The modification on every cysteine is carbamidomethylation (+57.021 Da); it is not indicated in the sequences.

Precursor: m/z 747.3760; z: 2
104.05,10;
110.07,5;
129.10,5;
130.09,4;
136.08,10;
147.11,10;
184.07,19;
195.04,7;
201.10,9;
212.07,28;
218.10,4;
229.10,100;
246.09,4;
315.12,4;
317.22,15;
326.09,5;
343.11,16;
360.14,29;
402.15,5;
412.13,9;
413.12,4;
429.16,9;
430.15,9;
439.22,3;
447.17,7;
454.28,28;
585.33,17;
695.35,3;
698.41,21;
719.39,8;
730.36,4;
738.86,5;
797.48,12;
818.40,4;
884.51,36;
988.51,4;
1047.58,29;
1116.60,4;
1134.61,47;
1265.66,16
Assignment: NNMSYSVLMHGLK, firm, 99%
Share of listed intensity explained: 87%
Bonds covered: 10 of 12
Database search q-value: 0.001
Observed mass: 1492.737 Da
Residues whose order the peaks leave open: G11-L12
Annotation: 104.05 imm. M, 110.07 imm. H, 129.10 y1-18, 130.09 y1-17, 136.08 imm. Y, 147.11 y1, 201.10 a2, 212.07 b2-17, 218.10 internal NM-28, 229.10 b2, 246.09 internal NM, 317.22 y3, 343.11 b3-17, 360.14 b3, 429.16 b4-18, 430.15 b4-17, 439.22 internal LMHG, 447.17 b4, 454.28 y4, 585.33 y5, 698.41 y6, 738.86 parent-17^2+, 797.48 y7, 884.51 y8, 1047.58 y9, 1116.60 y10-18, 1134.61 y10, 1265.66 y11

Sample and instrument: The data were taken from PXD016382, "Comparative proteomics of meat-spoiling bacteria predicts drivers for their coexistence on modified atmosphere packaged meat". Experimental condition: material: bacterial cells; medium: meat simulation medium; time: exponential growth phase. Protein cleavage by trypsin. For these measurements the instrument was Q Exactive HF-X and fragmentation was done by HCD.